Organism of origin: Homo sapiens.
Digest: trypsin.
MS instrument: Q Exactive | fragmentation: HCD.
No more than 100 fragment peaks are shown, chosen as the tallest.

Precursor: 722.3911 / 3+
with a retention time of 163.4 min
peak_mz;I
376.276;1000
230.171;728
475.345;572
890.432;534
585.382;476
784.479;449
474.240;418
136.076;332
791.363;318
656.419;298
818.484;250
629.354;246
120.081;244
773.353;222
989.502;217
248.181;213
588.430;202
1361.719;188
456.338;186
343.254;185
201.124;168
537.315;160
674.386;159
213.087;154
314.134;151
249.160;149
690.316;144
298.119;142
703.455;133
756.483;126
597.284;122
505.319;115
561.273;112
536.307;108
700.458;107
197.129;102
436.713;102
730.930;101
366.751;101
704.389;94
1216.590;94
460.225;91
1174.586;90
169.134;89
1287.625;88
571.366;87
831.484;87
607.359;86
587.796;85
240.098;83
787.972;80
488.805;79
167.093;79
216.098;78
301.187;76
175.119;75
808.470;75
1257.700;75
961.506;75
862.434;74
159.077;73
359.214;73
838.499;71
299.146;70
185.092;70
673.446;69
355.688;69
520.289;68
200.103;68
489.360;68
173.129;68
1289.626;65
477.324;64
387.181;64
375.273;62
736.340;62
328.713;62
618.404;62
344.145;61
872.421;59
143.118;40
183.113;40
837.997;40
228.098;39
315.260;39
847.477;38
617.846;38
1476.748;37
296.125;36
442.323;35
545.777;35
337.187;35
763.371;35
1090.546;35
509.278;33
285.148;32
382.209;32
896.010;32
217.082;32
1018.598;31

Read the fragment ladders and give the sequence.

Precursor m/z 722.3911 at 3+ works out to 2164.151 Da neutral mass.

y ladder, read from the C-terminal end, beginning with water plus a proton (19.018):
y1 376.276: +357.258 = K(+229.16)
y2 475.345: +99.069 = V
y3 588.430: +113.085 = L/I
y4 703.455: +115.025 = D
y5 818.484: +115.029 = D
y7 1018.598: +200.114 = a gap that could be L/I + S, or T + V
Delta (MH+ - last y): 1146.56 = residues not identified by this step

b ladder as read from the N-terminus, with a proton (1.007) as the base:
b1 359.214: +358.207 = E with the terminal +229.16
b2 474.240: +115.026 = a mass that would fit D
b3 561.273: +87.033 = S
b4 690.316: +129.043 = E
b5 791.363: +101.047 = T
b6 890.432: +99.069 = V
b7 989.502: +99.070 = V
b8 1090.546: +101.044 = T

Across the two ladders, b 1090.546 to the complement of y 1018.598: 57.02 = G

These singly charged ions give only part of the sequence: [TMT6plex]-E<gap 115.026>SETVVTG<gap 200.114>DDLVK[TMT6plex]. Each L may be isoleucine.

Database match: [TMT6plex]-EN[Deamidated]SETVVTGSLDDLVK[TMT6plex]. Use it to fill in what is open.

115.026 = N[Deamidated] (calculated 115.027)
200.114 = SL (calculated 200.116)
Calculated mass 2164.152 Da; observed 2164.151 Da.

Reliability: very high, 99%
Peaks accounted for: 376.28 is y1, 230.17 is whole tag, 475.35 is y2, 890.43 is b6, 474.24 is b2, 791.36 is b5, 818.48 is y5, 773.35 is b5-H2O, 989.50 is b7, 588.43 is y3, 690.32 is b4, 703.46 is y4, 561.27 is b3, 1216.59 is b10-H2O, 961.51 is a7, 862.43 is a6, 359.21 is b1, 344.15 is LDD internal, 872.42 is b6-H2O, 763.37 is a5, 1090.55 is b8, 1018.60 is y7